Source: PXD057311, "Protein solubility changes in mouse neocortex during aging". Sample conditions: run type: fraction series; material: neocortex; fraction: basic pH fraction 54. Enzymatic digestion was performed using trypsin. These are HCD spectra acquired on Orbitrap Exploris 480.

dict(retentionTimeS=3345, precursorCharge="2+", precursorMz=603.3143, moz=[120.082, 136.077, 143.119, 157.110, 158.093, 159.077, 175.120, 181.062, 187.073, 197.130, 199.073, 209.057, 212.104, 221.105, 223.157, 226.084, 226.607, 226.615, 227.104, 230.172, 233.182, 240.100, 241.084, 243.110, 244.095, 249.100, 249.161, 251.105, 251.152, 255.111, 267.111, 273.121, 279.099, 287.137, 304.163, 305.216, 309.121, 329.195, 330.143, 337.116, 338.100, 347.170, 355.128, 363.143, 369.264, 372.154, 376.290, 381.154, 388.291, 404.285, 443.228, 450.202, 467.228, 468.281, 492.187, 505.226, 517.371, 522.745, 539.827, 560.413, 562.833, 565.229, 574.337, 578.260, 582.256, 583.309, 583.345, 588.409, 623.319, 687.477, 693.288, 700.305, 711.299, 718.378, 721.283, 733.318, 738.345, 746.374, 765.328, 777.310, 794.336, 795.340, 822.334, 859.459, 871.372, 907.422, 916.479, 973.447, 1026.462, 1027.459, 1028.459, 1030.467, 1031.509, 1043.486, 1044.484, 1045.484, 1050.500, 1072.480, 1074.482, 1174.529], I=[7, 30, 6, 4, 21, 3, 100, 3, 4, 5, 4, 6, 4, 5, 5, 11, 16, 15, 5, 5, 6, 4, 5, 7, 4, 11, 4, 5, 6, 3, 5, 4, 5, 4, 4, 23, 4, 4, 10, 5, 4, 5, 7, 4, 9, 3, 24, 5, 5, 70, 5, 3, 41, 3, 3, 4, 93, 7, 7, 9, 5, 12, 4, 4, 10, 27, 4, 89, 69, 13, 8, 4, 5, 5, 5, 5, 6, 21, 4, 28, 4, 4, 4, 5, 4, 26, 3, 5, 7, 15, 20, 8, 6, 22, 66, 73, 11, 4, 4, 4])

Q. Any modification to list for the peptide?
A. Yes. Mods: a TMTpro tag on the N-terminus.

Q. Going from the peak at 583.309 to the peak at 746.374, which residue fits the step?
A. A gap of 163.065 fits tyrosine (Y), residue mass 163.063.

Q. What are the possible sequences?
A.
1) (tmtpro)-YDYLGDR (99%)

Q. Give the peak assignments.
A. 136.077 Y immonium | 157.110 y1-H2O | 158.093 y1-NH3 | 175.120 y1 | 273.121 y2-NH3 | 305.216 cleaved tag | 330.143 y3-NH3 | 347.170 y3 | 443.228 y4-NH3 | 468.281 b1 | 583.309 b2 | 623.319 y5 | 718.378 a3 | 738.345 y6 | 746.374 b3 | 859.459 b4 | 916.479 b5 | 1031.509 b6

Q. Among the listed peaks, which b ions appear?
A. b1, b2, b3, b4, b5 and b6.

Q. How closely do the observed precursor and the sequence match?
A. Compared with the calculated m/z (603.3097), the error amounts to +7.6 ppm.

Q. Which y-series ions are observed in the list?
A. y1, y3, y5 and y6.